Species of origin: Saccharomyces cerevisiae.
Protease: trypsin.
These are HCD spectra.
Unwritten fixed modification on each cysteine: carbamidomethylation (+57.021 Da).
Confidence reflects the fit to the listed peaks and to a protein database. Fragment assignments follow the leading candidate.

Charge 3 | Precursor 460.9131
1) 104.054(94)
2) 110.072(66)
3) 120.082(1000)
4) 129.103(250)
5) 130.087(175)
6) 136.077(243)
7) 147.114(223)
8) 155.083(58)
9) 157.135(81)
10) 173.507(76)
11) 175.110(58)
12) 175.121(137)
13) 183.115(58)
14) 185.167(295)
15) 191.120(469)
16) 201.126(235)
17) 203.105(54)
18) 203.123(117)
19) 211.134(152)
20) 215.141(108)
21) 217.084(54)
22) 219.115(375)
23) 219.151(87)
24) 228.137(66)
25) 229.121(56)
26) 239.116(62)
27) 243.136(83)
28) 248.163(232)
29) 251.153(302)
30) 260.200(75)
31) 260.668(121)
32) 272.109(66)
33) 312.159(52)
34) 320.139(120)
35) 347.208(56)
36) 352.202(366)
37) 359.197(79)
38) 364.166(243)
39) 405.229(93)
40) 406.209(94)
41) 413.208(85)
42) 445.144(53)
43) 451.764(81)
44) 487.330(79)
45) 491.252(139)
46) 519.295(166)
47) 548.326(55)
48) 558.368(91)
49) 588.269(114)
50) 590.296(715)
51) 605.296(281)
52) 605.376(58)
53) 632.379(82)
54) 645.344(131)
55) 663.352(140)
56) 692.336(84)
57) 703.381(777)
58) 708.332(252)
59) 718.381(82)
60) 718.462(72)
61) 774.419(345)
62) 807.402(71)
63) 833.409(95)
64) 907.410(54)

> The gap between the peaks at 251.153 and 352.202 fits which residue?
The residue matching the gap of 101.049 is threonine (T), residue mass 101.048.

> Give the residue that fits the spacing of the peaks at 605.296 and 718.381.
The spacing of 113.085 matches leucine or isoleucine (L/I), whose residue mass is 113.084.

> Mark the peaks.
147.11  y1
248.16  y2
491.25  y4
605.30  y5
718.38  y6
833.41  y7
251.15  b2
352.20  b3
548.33  b5
663.35  b6
129.10  y1-H2O
130.09  y1-NH3
359.20  y3-H2O
588.27  y5-NH3
645.34  b6-H2O
312.16  PVD internal
413.21  TPVD internal
110.07  Imm-H

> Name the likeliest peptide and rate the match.
LHTPVDLNNETK, confident

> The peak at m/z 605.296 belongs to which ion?
The peak at m/z 605.296 is the ion y5, which here means the last 5 residues (NNETK), charge 1+.

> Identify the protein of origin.
5-methyltetrahydropteroyltriglutamate--homocysteine methyltransferase (MET6, P05694), residues 338 to 349.

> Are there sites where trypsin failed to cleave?
Missed cleavages: none.